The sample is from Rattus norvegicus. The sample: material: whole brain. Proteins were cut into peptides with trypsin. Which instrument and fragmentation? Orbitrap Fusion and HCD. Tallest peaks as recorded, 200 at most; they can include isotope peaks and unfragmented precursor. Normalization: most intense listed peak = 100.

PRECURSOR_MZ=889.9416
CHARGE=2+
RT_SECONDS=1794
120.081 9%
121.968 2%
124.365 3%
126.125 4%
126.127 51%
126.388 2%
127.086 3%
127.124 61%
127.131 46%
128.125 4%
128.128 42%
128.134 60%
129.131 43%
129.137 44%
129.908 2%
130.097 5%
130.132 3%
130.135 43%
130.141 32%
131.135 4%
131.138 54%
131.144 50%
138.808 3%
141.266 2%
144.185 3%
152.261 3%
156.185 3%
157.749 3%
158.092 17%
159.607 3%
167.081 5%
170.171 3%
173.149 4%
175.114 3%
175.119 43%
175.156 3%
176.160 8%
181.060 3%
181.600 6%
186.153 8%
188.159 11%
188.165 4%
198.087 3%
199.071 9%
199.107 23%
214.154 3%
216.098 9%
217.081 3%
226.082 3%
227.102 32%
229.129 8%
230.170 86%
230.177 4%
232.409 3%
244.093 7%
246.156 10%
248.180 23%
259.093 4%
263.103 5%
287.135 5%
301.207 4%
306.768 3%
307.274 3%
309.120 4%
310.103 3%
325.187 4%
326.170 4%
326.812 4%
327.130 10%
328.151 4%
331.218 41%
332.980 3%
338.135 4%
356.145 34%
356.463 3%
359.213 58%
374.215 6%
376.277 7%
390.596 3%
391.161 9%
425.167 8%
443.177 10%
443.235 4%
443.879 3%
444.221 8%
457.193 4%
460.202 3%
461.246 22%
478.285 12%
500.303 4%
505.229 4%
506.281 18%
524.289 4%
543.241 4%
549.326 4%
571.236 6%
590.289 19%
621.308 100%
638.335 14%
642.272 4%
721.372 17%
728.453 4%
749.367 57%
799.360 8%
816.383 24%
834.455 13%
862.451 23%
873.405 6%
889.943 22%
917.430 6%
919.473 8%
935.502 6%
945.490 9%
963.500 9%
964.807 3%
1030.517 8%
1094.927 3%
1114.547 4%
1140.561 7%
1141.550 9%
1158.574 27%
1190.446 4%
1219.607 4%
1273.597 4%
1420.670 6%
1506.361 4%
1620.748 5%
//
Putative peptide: (+229.16)-EFDQLTPEESQAR (very strong)
Mods: a TMT 6/10/11-plex tag on the N-terminus | Chemical formula: C73[13C]4H120N19[15N]O28 | Precursor mass error: +0.1 ppm | Share of listed intensity explained: 84% | Cleavages seen: 11 of 12 | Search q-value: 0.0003 | Residues the ladder does not order: P7-E8
Identified fragments:
- y1, 175.119
- y2, 246.156
- y3, 374.215
- y4, 461.246
- y5, 590.289
- y7, 816.383
- y8, 917.430
- y9, 1030.517
- y10, 1158.574
- y11, 1273.597
- y12, 1420.670
- b1, 359.213
- b2, 506.281
- b3, 621.308
- b4, 749.367
- b5, 862.451
- b6, 963.500
- y1-NH3, 158.092
- y2-NH3, 229.129
- y4-H2O, 443.235
- y4-NH3, 444.221
- y7-NH3, 799.360
- y10-H2O, 1140.561
- y10-NH3, 1141.550
- b6-H2O, 945.490
- a1, 331.218
- a2, 478.285
- a4, 721.372
- a5, 834.455
- a6, 935.502
- precursor++, 889.943
- int(SQ-H2O), 198.087
- int(ES-H2O), 199.071
- int(TP), 199.107
- int(SQ), 216.098
- int(ES), 217.081
- int(PE), 227.102
- int(DQ), 244.093
- int(EE), 259.093
- int(FD), 263.103
- int(SQA), 287.135
- int(TPE), 328.151
- int(PEE-H2O), 338.135
- int(PEE), 356.145
- int(FDQ), 391.161
- int(PEES), 443.177
- int(TPEE), 457.193
- int(PEESQ), 571.236
- int(PEESQA), 642.272
- imm. F, 120.081
- cleaved tag, 230.170
- reporter, 126.125
- reporter, 126.127
- reporter, 127.124
- reporter, 127.131
- reporter, 128.125
- reporter, 128.128
- reporter, 128.134
- reporter, 129.131
- reporter, 129.137
- reporter, 130.132
- reporter, 130.135
- reporter, 130.141
- reporter, 131.135
- reporter, 131.138
- reporter, 131.144